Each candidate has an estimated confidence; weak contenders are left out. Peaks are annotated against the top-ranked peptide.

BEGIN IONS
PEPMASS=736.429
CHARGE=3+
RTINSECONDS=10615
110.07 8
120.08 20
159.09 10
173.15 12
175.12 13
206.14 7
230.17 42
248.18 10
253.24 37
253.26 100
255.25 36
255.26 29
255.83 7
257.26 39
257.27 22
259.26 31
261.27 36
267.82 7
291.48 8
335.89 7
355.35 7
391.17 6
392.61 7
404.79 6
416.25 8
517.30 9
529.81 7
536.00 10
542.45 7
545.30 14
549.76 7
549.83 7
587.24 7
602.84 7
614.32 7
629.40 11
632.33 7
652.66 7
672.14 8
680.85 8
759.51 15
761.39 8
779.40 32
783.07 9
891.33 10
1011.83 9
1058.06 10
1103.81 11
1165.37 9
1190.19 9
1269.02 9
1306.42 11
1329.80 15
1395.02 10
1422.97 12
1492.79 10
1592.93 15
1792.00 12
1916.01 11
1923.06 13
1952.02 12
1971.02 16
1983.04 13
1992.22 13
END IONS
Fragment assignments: {"y1": 175.12, "y4": 759.51, "y10": 1329.80, "y14": 1792.00, "b1": 416.25, "b2": 545.30, "b3": 632.33, "b4": 779.40, "y3-NH3": 629.40, "b3-H2O": 614.32, "b4-H2O": 761.39, "a2": 517.30, "Imm-F": 120.08, "Imm-W": 159.09, "tag ion": 230.17}
ID: [+229.1629]-WESFVTGALLDINK[+229.1629]R (99%)
Modified residues: a TMT 6/10/11-plex tag on the N-terminus and a TMT 6/10/11-plex tag on K14 | Chemical formula: C96[13C]8H165N23[15N]2O27 | Calculated mass: 2206.2516 Da | Explained intensity: 24% | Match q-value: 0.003 | Taxon: Mytilus galloprovincialis | Residues whose order the peaks leave open: T6-D11, I12-K14

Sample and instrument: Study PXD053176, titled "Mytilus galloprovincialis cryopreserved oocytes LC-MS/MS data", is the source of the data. Origin (species): Mytilus galloprovincialis. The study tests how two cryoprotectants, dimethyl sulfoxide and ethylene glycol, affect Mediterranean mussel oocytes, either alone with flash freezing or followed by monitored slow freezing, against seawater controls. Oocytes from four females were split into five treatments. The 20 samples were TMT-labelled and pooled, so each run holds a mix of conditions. Recorded for this sample: material: oocytes; multiplexed conditions: seawater control, DMSO 1.5 M, ethylene glycol 1.5 M, each cryoprotectant with flash freezing or monitored slow freezing; fraction: 8. Protein digestion was performed with trypsin. The spectra were recorded on LTQ Orbitrap Elite.